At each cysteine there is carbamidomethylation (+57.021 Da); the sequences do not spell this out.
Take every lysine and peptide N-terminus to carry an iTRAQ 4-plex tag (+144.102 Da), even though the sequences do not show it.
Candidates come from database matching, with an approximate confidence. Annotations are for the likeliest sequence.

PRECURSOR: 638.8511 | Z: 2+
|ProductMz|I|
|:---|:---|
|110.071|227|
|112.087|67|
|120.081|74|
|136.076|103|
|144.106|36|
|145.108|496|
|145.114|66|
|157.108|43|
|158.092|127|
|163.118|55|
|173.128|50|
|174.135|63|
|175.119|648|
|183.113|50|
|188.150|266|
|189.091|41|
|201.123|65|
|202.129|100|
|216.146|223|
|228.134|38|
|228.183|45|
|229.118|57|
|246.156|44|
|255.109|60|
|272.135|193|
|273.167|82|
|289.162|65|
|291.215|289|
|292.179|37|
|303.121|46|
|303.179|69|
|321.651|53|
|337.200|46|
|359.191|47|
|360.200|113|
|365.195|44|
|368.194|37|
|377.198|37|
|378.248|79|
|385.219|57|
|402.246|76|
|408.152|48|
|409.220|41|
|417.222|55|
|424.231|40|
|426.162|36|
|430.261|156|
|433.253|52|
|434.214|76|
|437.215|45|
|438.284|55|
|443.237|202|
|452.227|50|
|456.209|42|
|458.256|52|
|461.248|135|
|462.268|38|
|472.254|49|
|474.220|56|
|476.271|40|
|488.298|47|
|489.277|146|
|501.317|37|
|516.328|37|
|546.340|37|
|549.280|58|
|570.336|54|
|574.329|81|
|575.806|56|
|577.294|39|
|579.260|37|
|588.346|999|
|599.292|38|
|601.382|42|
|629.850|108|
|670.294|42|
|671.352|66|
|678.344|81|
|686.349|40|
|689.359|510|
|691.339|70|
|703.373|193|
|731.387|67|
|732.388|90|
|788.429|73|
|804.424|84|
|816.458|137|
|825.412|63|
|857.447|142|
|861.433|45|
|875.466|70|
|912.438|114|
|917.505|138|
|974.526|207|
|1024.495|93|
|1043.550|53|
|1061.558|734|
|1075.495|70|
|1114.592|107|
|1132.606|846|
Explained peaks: {"175.119": "y1", "289.162": "y2", "402.246": "y3", "489.277": "y4", "588.346": "y5", "703.373": "y6", "816.458": "y7", "917.505": "y8", "974.526": "y9", "1061.558": "y10", "216.146": "b1", "303.179": "b2", "360.200": "b3", "461.248": "b4", "574.329": "b5", "689.359": "b6", "788.429": "b7", "875.466": "b8", "157.108": "y1-H2O", "158.092": "y1-NH3", "272.135": "y2-NH3", "385.219": "y3-NH3", "472.254": "y4-NH3", "570.336": "y5-H2O", "686.349": "y6-NH3", "1043.550": "y10-H2O", "443.237": "b4-H2O", "671.352": "b6-H2O", "857.447": "b8-H2O", "188.150": "a1", "433.253": "a4", "546.340": "a5", "629.850": "precursor-H2O++", "173.128": "internal-SL-CO", "183.113": "internal-SL-H2O", "201.123": "internal-SL", "228.134": "internal-LN", "229.118": "internal-LD", "359.191": "internal-SGTL", "112.087": "R-NH3 immonium", "145.108": "cleaved tag"}
First choice: ASGTLDVSLNR [99%]
Theoretical neutral mass: 1275.6905 Da
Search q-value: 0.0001
Protein: COP9 signalosome complex subunit 8 (Cops8, Q8VBV7)
Position in protein: 168-178
Taxon: Mus musculus
Measured neutral mass: 1275.688 Da
Residues whose order the peaks leave open: none

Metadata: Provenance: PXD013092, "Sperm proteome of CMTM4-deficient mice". The analysed material came from Mus musculus. The sample: material: sperm; itraq mix: Cmtm4 knockout and wild type. The sample was digested using trypsin. Measurements were performed with Q Exactive as the instrument.